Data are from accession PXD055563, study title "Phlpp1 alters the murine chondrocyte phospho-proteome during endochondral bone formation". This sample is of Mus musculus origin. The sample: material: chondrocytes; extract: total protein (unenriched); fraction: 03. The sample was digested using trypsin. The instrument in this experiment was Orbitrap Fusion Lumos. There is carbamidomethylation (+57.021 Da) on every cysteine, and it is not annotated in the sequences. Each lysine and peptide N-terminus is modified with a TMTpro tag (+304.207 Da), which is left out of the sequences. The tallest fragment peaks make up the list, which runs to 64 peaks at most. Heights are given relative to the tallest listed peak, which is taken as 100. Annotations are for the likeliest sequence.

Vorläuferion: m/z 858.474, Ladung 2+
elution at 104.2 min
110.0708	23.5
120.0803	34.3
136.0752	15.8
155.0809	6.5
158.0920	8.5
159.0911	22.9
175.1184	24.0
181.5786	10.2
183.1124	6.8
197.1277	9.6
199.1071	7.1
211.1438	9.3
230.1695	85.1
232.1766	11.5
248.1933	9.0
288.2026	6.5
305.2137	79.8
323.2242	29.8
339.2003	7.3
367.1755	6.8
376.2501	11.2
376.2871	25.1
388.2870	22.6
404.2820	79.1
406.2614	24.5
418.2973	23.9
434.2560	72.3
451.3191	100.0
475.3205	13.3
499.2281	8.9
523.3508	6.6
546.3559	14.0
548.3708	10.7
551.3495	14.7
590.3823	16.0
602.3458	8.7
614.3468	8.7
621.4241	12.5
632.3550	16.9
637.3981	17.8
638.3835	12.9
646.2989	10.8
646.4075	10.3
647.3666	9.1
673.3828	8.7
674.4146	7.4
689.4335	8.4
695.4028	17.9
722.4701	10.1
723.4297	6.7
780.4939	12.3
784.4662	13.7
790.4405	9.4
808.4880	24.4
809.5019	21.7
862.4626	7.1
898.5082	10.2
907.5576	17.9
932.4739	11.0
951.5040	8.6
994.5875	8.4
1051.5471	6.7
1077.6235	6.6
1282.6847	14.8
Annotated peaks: 451.3191 is y_1 +K, 637.3981 is y_2 +W, 784.4662 is y_3 +F, 898.5082 is y_4 +N, 1282.6847 is y_7 +PTW, 434.2560 is b_1 +E, 632.3550 is b_3 +PT, 932.4739 is b_5 +WN, 614.3468 is b_3-H2O, 406.2614 is a_1, 499.2281 is int PTWN, 646.2989 is int PTWNF, 120.0803 is immonium F, 159.0911 is immonium W, 305.2137 is whole tag
Peptide: EPTWNFWK
Confidence: very high, 99%
Modifications: only the fixed ones | Molecular formula: C71[13C]14H120N14[15N]4O19 | Calculated monoisotopic mass: 1714.9328 Da | Share of listed intensity explained: 37% | Cleavages seen: 6 of 7 | From protein: Glutathione peroxidase 7 (Gpx7, Q99LJ6) | Protein's organism: Mus musculus | Order taken from the database: P2-T3